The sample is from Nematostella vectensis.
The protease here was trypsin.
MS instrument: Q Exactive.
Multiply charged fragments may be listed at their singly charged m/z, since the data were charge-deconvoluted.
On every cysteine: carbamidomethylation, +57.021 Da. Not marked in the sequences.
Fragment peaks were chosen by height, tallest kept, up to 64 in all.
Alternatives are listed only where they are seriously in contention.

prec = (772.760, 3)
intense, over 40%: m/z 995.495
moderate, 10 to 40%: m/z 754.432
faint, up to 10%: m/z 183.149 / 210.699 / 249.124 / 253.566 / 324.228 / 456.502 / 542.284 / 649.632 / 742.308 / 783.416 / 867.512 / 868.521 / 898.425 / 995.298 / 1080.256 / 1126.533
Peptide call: LLEEAVVLPLLMPDYFQGIR
Confidence: 90%
Theoretical neutral mass: 2315.2599 Da
Matched intensity: 73%
Cleavages seen: 6 of 19
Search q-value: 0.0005
Taxon: Nematostella vectensis
Precursor neutral mass: 2315.258 Da
Assignments:
ion	m/z
y8	995.495
b7	754.432
y9	1126.533
LPL internal	324.228
y6	783.416
b8	867.512
y7	898.425